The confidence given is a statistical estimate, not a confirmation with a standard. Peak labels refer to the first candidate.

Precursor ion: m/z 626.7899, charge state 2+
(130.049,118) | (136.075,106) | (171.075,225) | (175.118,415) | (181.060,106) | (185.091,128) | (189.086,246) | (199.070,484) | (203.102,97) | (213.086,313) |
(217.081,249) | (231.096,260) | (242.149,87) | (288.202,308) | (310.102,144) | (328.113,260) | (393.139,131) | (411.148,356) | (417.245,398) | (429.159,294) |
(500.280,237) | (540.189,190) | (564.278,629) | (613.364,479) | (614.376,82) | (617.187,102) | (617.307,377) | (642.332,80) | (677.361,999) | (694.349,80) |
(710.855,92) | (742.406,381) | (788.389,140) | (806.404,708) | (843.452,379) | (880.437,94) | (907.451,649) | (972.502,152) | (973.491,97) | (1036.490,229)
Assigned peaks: 677.361 (y5); 806.404 (y6); 907.451 (y7); 564.278 (y4); 199.070 (b2-H2O); 613.364 (y5-CH4SO); 175.118 (y1); 417.245 (y3); 742.406 (y6-CH4SO); 843.452 (y7-CH4SO); 213.086 (int. ET-H2O); 288.202 (y2); 429.159 (b4-H2O); 328.113 (b3-H2O); 231.096 (int. ET); 217.081 (b2); 189.086 (a2); 500.280 (y4-CH4SO); 1036.490 (y8); 788.389 (y6-H2O); 203.102 (int. ET-CO)
Best hit: ESETELM(ox)ELR [99%]
Formula: C50H85N13O22S
Intensity explained: 75%
Bond coverage: 8 of 9
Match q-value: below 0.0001
Protein's organism: Caenorhabditis elegans
Order not shown by the fragments: E1-S2

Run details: Sample species: Caenorhabditis elegans. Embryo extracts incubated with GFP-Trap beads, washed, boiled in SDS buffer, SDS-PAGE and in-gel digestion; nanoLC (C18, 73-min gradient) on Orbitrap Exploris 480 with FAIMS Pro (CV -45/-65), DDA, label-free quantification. Recorded for this sample: material: embryos; treatment: heat stress (26 °C); extract: GFP-Trap immunoprecipitation. The protease used was trypsin. Data were collected with HCD fragmentation on Orbitrap Exploris 480.